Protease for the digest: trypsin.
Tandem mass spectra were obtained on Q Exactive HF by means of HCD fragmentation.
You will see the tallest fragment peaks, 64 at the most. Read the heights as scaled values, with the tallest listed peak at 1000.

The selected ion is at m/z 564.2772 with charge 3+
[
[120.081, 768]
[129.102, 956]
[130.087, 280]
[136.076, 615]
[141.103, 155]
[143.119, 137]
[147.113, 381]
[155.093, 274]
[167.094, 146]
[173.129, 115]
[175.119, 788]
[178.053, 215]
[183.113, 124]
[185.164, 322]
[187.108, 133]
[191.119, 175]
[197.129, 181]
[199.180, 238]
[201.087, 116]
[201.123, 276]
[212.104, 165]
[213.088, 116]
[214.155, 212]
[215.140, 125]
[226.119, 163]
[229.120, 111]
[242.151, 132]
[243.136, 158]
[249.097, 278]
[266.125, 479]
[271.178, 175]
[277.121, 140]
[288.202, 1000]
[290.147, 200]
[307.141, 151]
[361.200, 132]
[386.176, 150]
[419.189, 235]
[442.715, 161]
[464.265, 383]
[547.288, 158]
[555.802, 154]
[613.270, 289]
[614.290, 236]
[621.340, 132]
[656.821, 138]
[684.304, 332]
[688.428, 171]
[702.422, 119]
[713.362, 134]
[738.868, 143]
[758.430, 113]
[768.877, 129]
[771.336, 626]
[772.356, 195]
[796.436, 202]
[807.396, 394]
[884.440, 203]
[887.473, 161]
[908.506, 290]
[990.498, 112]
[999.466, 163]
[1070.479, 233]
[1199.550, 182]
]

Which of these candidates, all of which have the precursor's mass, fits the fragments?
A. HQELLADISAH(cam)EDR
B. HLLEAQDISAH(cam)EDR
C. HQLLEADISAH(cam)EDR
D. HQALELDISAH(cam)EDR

The answer is C, HQLLEADISAH(cam)EDR. The number of matched b and y ions is 16 for A, 12 for B, 18 for C and 14 for D.

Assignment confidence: strong
Fragment ions: {"175.119": "y1", "249.097": "b2-17", "266.125": "b2", "290.147": "y2", "307.141": "y4^2", "361.200": "b3-18", "386.176": "y6^2", "419.189": "y3", "442.715": "y7^2", "613.270": "y4", "621.340": "b5", "656.821": "y11^2", "684.304": "y5", "713.362": "y12^2", "768.877": "y13-17^2", "771.336": "y6", "807.396": "b7", "884.440": "y7", "990.498": "b9-17", "999.466": "y8", "1070.479": "y9", "1199.550": "y10"}